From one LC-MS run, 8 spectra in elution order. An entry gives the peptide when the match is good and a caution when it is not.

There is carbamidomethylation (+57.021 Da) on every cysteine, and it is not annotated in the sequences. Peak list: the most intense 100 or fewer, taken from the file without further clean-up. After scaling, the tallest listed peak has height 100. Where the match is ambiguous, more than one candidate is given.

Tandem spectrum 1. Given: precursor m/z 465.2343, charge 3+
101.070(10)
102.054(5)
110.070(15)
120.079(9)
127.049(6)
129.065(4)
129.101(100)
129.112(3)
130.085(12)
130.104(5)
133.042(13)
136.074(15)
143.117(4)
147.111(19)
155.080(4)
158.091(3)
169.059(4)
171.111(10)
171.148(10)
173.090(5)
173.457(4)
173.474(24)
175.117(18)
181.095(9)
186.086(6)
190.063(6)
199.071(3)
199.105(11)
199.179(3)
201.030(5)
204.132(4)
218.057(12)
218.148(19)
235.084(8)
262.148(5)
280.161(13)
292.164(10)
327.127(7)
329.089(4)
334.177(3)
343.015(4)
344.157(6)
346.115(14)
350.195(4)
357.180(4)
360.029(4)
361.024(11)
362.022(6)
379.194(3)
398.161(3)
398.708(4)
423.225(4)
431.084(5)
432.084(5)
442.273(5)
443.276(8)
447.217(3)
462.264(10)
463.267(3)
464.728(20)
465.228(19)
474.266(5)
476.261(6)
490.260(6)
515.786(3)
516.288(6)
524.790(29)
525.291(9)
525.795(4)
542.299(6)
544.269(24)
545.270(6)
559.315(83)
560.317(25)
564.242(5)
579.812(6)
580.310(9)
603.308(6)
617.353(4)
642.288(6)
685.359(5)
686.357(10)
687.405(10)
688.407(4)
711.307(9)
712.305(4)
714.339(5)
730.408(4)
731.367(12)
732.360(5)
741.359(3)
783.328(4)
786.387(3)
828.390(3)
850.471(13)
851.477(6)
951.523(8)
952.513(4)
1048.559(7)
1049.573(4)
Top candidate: CGQPTYKPSISR [very strong]
PTMs: only the fixed ones
Calculated mass: 1392.6820 Da
Error: -0.7 ppm
Species: Labeo rohita
Peak annotations:
| m/z | ion |
|---|---|
| 175.117 | y1 |
| 262.148 | y2 |
| 462.264 | y4 |
| 559.315 | y5 |
| 280.161 | y5^2 |
| 687.405 | y6 |
| 850.471 | y7 |
| 951.523 | y8 |
| 476.261 | y8^2 |
| 1048.559 | y9 |
| 524.790 | y9^2 |
| 350.195 | y9^3 |
| 218.057 | b2 |
| 346.115 | b3 |
| 158.091 | y1-17 |
| 515.786 | y9-18^2 |
| 579.812 | y10-18^2 |
| 580.310 | y10-17^2 |
| 329.089 | b3-17 |
| 133.042 | a1 |
| 190.063 | a2 |
| 465.228 | precursor^3 |
| 490.260 | int. PTYK |
| 101.070 | imm Q |
| 129.112 | imm R |
| 136.074 | imm Y |
| 463.267 | y4 isotope |
| 525.291 | y9^2 isotope |
| 525.795 | y9^2 2nd isotope |
| 560.317 | y5 isotope |
| 688.407 | y6 isotope |
| 851.477 | y7 isotope |

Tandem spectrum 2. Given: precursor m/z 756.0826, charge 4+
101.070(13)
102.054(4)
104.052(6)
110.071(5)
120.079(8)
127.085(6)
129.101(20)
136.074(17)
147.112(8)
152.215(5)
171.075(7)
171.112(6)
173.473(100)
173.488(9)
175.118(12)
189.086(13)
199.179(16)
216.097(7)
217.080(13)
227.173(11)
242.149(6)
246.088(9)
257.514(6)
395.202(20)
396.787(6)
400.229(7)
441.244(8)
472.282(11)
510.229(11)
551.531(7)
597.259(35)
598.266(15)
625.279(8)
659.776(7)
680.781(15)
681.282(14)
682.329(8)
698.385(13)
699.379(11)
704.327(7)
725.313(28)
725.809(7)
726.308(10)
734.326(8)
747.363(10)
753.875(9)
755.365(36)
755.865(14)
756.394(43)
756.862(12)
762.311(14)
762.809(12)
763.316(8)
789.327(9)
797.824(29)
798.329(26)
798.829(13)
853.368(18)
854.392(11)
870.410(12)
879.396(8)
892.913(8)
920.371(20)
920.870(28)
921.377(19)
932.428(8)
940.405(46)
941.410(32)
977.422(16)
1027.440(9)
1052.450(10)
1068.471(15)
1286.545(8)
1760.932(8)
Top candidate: SEETKDEHFEQYAMNLQSQQSDGYR isolated at M+1 [very strong]
PTMs: none
Calculated mass: 3019.2890 Da
Peak annotations:
| m/z | ion |
|---|---|
| 175.118 | y1 |
| 395.202 | y3 |
| 510.229 | y4 |
| 597.259 | y5 |
| 725.313 | y6 |
| 853.368 | y7 |
| 940.405 | y8 |
| 1068.471 | y9 |
| 217.080 | b2 |
| 680.781 | b11^2 |
| 762.311 | b12^2 |
| 797.824 | b13^2 |
| 920.371 | b15^2 |
| 789.327 | b13-17^2 |
| 189.086 | a2 |
| 216.097 | int. QS |
| 242.149 | int. LQ |
| 246.088 | int. MN |
| 101.070 | imm Q |
| 102.054 | imm E |
| 104.052 | imm M |
| 110.071 | imm H |
| 120.079 | imm F |
| 136.074 | imm Y |
| 598.266 | y5 isotope |
| 681.282 | b11^2 isotope |
| 762.809 | b12^2 isotope |
| 763.316 | b12^2 2nd isotope |
| 798.329 | b13^2 isotope |
| 798.829 | b13^2 2nd isotope |
| 920.870 | b15^2 isotope |
| 921.377 | b15^2 2nd isotope |
| 941.410 | y8 isotope |

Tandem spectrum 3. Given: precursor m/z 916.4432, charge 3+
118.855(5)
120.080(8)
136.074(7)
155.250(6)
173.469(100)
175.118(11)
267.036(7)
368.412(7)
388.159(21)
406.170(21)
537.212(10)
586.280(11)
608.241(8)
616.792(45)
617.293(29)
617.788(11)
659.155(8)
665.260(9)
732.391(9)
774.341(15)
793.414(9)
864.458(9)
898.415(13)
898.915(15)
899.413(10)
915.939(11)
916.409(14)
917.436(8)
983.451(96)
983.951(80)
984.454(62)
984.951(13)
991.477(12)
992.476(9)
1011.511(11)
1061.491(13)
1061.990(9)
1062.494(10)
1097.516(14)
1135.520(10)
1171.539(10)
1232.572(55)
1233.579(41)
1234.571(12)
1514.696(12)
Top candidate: LATGEHIAAFCLTEPGSGSDAASVQTR isolated at M+1 [strong]
PTMs: only the fixed ones
Calculated mass: 2745.3028 Da
Peak annotations:
| m/z | ion |
|---|---|
| 175.118 | y1 |
| 732.391 | y7 |
| 991.477 | y10 |
| 1135.520 | y12 |
| 1232.572 | y13 |
| 616.792 | y13^2 |
| 793.414 | b8 |
| 864.458 | b9 |
| 1011.511 | b10 |
| 1171.539 | b11 |
| 586.280 | b11^2 |
| 1514.696 | b14 |
| 1061.491 | y11-17 |
| 120.080 | imm F |
| 617.293 | y13^2 isotope |
| 992.476 | y10 isotope |
| 1062.494 | y11-17 isotope |
| 1233.579 | y13 isotope |

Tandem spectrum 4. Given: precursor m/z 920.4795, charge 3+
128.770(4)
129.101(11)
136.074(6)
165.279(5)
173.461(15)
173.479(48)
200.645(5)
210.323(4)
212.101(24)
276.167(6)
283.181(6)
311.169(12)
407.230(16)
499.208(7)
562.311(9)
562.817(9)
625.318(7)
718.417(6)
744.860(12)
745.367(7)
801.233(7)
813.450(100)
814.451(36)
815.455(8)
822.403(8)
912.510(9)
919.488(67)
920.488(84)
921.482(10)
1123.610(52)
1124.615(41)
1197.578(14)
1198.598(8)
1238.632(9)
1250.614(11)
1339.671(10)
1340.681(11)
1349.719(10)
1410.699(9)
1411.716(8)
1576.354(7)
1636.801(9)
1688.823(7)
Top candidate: YKEALLGTCNVVATDPNVPNVQVTR isolated at M+1 [strong]
PTMs: only the fixed ones
Calculated mass: 2757.4120 Da
Species: Labeo rohita
Peak annotations:
| m/z | ion |
|---|---|
| 276.167 | y2 |
| 813.450 | y7 |
| 407.230 | y7^2 |
| 912.510 | y8 |
| 1123.610 | y10 |
| 562.311 | y10^2 |
| 1238.632 | y11 |
| 1339.671 | y12 |
| 1410.699 | y13 |
| 718.417 | b6 |
| 625.318 | b11^2 |
| 212.101 | int. PN |
| 311.169 | int. PNV |
| 136.074 | imm Y |
| 562.817 | y10^2 isotope |
| 814.451 | y7 isotope |
| 815.455 | y7 2nd isotope |
| 1124.615 | y10 isotope |
| 1340.681 | y12 isotope |

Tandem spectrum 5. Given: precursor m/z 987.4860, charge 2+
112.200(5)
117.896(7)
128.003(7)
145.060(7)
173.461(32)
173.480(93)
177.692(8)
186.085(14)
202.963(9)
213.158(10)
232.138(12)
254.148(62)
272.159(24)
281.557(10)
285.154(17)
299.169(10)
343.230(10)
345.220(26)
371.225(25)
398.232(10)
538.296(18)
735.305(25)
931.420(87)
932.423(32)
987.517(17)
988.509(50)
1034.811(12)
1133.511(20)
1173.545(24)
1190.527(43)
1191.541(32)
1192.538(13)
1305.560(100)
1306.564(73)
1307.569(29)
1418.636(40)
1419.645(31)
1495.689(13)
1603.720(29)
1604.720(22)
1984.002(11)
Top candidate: ASLVGQLN(+0.98)GTTPVCDDIGR [very strong]
PTMs: deamidation on N8
Calculated mass: 1972.9524 Da
Error: +2.6 ppm
Species: Labeo rohita
Peak annotations:
| m/z | ion |
|---|---|
| 232.138 | y2 |
| 345.220 | y3 |
| 735.305 | y6 |
| 931.420 | y8 |
| 1133.511 | y10 |
| 1190.527 | y11 |
| 1305.560 | y12 |
| 1418.636 | y13 |
| 1603.720 | y15 |
| 272.159 | b3 |
| 371.225 | b4 |
| 254.148 | b3-18 |
| 538.296 | b6-18 |
| 343.230 | a4 |
| 186.085 | int. GQ |
| 213.158 | int. LV |
| 285.154 | int. VGQ |
| 299.169 | int. GQL |
| 398.232 | int. LVGQ |
| 932.423 | y8 isotope |
| 1306.564 | y12 isotope |
| 1307.569 | y12 2nd isotope |
| 1419.645 | y13 isotope |
| 1604.720 | y15 isotope |

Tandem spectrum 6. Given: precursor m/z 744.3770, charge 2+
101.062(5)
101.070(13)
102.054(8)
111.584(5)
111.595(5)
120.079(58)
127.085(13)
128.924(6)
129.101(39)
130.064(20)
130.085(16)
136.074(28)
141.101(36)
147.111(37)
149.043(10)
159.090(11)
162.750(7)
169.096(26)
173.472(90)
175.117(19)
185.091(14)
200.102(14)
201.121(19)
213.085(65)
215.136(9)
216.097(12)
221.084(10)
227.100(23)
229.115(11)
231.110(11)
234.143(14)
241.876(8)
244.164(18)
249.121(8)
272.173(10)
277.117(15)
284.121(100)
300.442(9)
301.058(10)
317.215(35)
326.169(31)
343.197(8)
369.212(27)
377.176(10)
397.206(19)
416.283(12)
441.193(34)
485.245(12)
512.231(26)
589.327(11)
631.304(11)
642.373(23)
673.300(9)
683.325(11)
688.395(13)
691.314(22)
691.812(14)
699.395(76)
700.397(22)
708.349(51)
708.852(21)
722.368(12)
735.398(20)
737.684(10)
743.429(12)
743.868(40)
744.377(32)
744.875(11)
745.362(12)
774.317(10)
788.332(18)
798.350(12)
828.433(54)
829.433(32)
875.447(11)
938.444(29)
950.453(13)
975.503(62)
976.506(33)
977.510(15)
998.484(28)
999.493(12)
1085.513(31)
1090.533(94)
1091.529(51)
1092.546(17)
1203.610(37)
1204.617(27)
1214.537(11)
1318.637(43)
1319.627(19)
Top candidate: APDLDFEGPEVGLK isolated at M+1 [very strong]
PTMs: none
Calculated mass: 1485.7351 Da
Peak annotations:
| m/z | ion |
|---|---|
| 147.111 | y1 |
| 317.215 | y3 |
| 416.283 | y4 |
| 642.373 | y6 |
| 699.395 | y7 |
| 828.433 | y8 |
| 975.503 | y9 |
| 1090.533 | y10 |
| 1203.610 | y11 |
| 1318.637 | y12 |
| 708.349 | y13^2 |
| 169.096 | b2 |
| 284.121 | b3 |
| 397.206 | b4 |
| 512.231 | b5 |
| 788.332 | b7 |
| 129.101 | y1-18 |
| 130.085 | y1-17 |
| 141.101 | a2 |
| 369.212 | a4 |
| 743.868 | precursor^2 |
| 185.091 | int. PD-28 |
| 201.121 | int. DL-28 |
| 213.085 | int. PD |
| 227.100 | int. PE |
| 229.115 | int. DL |
| 249.121 | int. FE-28 |
| 277.117 | int. FE |
| 326.169 | int. PDL |
| 441.193 | int. PDLD |
| 102.054 | imm E |
| 120.079 | imm F |
| 700.397 | y7 isotope |
| 708.852 | y13^2 isotope |
| 829.433 | y8 isotope |
| 976.506 | y9 isotope |
| 977.510 | y9 2nd isotope |
| 1091.529 | y10 isotope |
| 1204.617 | y11 isotope |

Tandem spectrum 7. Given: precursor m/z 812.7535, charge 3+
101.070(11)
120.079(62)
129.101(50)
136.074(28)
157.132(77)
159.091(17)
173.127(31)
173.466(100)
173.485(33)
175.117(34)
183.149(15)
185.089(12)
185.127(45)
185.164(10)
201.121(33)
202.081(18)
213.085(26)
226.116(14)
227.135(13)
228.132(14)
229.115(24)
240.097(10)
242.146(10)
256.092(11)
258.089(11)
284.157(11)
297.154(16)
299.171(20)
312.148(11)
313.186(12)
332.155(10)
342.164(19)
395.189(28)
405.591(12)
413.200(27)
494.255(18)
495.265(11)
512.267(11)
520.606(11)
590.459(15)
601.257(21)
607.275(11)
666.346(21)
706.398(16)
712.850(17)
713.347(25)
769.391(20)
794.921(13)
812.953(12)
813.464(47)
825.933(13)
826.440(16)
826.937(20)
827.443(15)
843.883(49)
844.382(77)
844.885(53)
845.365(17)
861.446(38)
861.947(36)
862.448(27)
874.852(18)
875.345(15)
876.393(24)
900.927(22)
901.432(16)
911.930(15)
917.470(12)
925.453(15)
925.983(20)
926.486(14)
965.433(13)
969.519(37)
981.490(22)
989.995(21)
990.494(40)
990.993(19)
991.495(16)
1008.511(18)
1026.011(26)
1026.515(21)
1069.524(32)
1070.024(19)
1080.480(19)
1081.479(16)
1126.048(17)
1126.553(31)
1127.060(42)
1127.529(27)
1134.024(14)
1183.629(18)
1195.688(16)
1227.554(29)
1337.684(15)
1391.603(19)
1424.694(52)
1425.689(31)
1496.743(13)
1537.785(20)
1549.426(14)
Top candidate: ALNSAEQ(+0.98)ALLSADEDKLYNTLR [weak]; ALNSAEQALLSADEDKLYNTLR isolated at M+1 [very weak]
Peak annotations under the best match:
| m/z | ion |
|---|---|
| 175.117 | y1 |
| 666.346 | y5 |
| 1337.684 | y11 |
| 1424.694 | y12 |
| 712.850 | y12^2 |
| 1537.785 | y13 |
| 769.391 | y13^2 |
| 825.933 | y14^2 |
| 861.446 | y15^2 |
| 925.983 | y16^2 |
| 990.494 | y17^2 |
| 1026.011 | y18^2 |
| 1069.524 | y19^2 |
| 1126.553 | y20^2 |
| 185.127 | b2 |
| 299.171 | b3 |
| 917.470 | y16-17^2 |
| 981.490 | y17-18^2 |
| 157.132 | a2 |
| 136.074 | imm Y |
| 713.347 | y12^2 isotope |
| 826.440 | y14^2 isotope |
| 826.937 | y14^2 2nd isotope |
| 827.443 | y14^2 3rd isotope |
| 861.947 | y15^2 isotope |
| 862.448 | y15^2 2nd isotope |
| 926.486 | y16^2 isotope |
| 990.993 | y17^2 isotope |
| 991.495 | y17^2 2nd isotope |
| 1026.515 | y18^2 isotope |
| 1070.024 | y19^2 isotope |
| 1127.060 | y20^2 isotope |
| 1425.689 | y12 isotope |

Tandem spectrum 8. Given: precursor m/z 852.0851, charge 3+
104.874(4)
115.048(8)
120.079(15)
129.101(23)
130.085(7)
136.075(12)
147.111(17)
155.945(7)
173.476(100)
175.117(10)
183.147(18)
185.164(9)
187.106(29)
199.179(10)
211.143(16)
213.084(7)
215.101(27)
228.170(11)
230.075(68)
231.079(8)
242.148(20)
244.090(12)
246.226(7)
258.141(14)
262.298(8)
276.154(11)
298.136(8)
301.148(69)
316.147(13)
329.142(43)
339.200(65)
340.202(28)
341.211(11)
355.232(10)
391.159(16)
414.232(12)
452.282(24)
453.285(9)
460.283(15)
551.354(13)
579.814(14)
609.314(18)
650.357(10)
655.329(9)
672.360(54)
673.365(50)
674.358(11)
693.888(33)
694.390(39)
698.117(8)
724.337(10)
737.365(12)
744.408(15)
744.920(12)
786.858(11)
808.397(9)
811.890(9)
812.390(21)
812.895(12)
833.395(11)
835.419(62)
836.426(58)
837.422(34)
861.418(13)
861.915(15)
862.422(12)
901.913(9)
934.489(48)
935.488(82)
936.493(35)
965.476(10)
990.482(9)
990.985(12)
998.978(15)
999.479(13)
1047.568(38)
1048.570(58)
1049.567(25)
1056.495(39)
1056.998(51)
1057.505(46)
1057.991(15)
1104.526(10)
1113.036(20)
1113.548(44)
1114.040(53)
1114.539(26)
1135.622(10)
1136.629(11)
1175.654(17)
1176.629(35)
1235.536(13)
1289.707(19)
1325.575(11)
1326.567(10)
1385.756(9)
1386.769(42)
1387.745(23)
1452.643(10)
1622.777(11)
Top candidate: GGDVIDQFVGIKDEDQLDSFVEK isolated at M+1 [very strong]
PTMs: none
Calculated mass: 2552.2282 Da
Peak annotations:
| m/z | ion |
|---|---|
| 147.111 | y1 |
| 276.154 | y2 |
| 609.314 | y5 |
| 724.337 | y6 |
| 965.476 | y8 |
| 1452.643 | y12 |
| 1622.777 | y14 |
| 811.890 | y14^2 |
| 861.418 | y15^2 |
| 998.978 | y17^2 |
| 1056.495 | y18^2 |
| 1113.036 | y19^2 |
| 115.048 | b2 |
| 230.075 | b3 |
| 329.142 | b4 |
| 737.365 | b14^2 |
| 129.101 | y1-18 |
| 130.085 | y1-17 |
| 258.141 | y2-18 |
| 990.482 | y17-17^2 |
| 1104.526 | y19-17^2 |
| 301.148 | a4 |
| 298.136 | int. LDS-18 |
| 316.147 | int. LDS |
| 391.159 | int. DQF |
| 414.232 | int. GIKD |
| 120.079 | imm F |
| 231.079 | b3 isotope |
| 812.390 | y14^2 isotope |
| 812.895 | y14^2 2nd isotope |
| 861.915 | y15^2 isotope |
| 862.422 | y15^2 2nd isotope |
| 990.985 | y17-17^2 isotope |
| 999.479 | y17^2 isotope |
| 1056.998 | y18^2 isotope |
| 1057.505 | y18^2 2nd isotope |

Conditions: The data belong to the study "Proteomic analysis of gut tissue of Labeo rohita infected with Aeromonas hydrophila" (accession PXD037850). Source organism: Labeo rohita. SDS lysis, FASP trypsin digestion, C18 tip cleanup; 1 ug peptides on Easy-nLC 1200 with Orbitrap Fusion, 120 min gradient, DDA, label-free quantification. Conditions of this sample: material: intestine tissue; treatment: vehicle (PBS injection); time: 48 hours post infection. Cleaved with trypsin. Spectra were recorded on Orbitrap Fusion using HCD fragmentation.